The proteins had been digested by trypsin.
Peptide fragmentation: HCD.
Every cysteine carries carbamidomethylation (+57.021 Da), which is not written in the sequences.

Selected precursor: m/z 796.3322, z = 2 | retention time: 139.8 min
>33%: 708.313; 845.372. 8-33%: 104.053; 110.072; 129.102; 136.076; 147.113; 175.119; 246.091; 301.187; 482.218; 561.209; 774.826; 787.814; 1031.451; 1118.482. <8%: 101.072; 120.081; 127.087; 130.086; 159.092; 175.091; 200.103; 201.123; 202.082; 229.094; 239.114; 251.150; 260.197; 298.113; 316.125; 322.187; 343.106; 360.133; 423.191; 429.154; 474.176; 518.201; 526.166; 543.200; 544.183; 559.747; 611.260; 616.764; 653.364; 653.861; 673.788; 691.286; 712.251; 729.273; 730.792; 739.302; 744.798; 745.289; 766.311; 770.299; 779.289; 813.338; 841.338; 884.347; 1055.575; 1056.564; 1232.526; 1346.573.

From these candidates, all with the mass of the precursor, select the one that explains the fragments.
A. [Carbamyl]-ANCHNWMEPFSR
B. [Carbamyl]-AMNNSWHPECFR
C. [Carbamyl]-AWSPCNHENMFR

Pick B, [Carbamyl]-AMNNSWHPECFR.

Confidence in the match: 99%
Matched peaks: 104.053 Imm-M, 110.072 Imm-H, 120.081 Imm-F, 159.092 Imm-W, 175.119 y(1), 202.082 internal-NS, 229.094 internal-NN, 246.091 b(2), 298.113 internal-NNS-H2O, 316.125 internal-NNS, 322.187 y(2), 343.106 b(3)-NH3, 360.133 b(3), 423.191 y(6)^2, 474.176 b(4), 482.218 y(3), 543.200 b(5)-H2O, 544.183 b(5)-NH3, 559.747 y(8)^2, 561.209 b(5), 611.260 y(4), 616.764 y(9)^2, 673.788 y(10)^2, 691.286 y(5)-NH3, 708.313 y(5), 729.273 b(6)-H2O, 730.792 y(11)-NH3^2, 739.302 y(11)^2, 787.814 prec-NH3^2, 845.372 y(6), 884.347 b(7), 1031.451 y(7), 1118.482 y(8), 1232.526 y(9), 1346.573 y(10)